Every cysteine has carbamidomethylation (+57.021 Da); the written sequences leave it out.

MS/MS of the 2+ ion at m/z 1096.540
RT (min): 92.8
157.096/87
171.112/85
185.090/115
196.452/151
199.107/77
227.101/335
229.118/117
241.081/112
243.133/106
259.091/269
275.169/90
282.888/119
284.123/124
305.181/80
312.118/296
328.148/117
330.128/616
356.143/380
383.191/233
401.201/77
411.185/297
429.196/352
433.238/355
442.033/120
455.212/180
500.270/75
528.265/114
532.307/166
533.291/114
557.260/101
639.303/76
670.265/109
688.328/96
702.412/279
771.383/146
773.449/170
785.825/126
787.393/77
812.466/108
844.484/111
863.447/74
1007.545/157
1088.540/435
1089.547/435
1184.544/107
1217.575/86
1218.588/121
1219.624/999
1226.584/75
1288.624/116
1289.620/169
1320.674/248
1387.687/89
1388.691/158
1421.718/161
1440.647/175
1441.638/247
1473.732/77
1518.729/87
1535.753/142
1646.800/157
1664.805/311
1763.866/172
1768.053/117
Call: EEAVVENTTPDYAAGLVSAQK
Estimated probability: 0.99
PTMs: none | Chemical formula: C94H150N24O36 | Intensity explained: 52% | Cleavages seen: 15 of 20 | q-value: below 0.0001 | Protein match: Negative elongation factor complex member A (NELFA, A0A671UG52) | Position in protein: 288-308 | Organism: Sparus aurata | Order taken from the database: P10-D11, G15-L16, S18-A19, Q20-K21
Ion assignments:
157.096/87 (unknown)
171.112/85 (AV internal)
185.090/115 (unknown)
196.452/151 (unknown)
199.107/77 (TP internal)
227.101/335 (unknown)
229.118/117 (VE internal)
241.081/112 (b2-H2O)
243.133/106 (unknown)
259.091/269 (b2)
275.169/90 (y2)
282.888/119 (unknown)
284.123/124 (unknown)
305.181/80 (unknown)
312.118/296 (b3-H2O)
328.148/117 (unknown)
330.128/616 (b3)
356.143/380 (unknown)
383.191/233 (unknown)
401.201/77 (a4)
411.185/297 (b4-H2O)
429.196/352 (b4)
433.238/355 (y4)
442.033/120 (unknown)
455.212/180 (unknown)
500.270/75 (a5)
528.265/114 (b5)
532.307/166 (y5)
533.291/114 (unknown)
557.260/101 (unknown)
639.303/76 (unknown)
670.265/109 (unknown)
688.328/96 (unknown)
702.412/279 (y7)
771.383/146 (unknown)
773.449/170 (y8)
785.825/126 (unknown)
787.393/77 (unknown)
812.466/108 (unknown)
844.484/111 (y9)
863.447/74 (unknown)
1007.545/157 (y10)
1088.540/435 (unknown)
1089.547/435 (unknown)
1184.544/107 (unknown)
1217.575/86 (unknown)
1218.588/121 (unknown)
1219.624/999 (y12)
1226.584/75 (unknown)
1288.624/116 (unknown)
1289.620/169 (unknown)
1320.674/248 (y13)
1387.687/89 (unknown)
1388.691/158 (unknown)
1421.718/161 (y14)
1440.647/175 (unknown)
1441.638/247 (unknown)
1473.732/77 (unknown)
1518.729/87 (y15-NH3)
1535.753/142 (y15)
1646.800/157 (y16-H2O)
1664.805/311 (y16)
1763.866/172 (y17)
1768.053/117 (unknown)

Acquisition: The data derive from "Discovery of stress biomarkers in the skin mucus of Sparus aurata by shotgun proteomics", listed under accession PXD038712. Species sampled: Sparus aurata. The sample: material: skin mucus; treatment: hypoxia. The proteins underwent trypsin digestion. The instrument used was Q Exactive.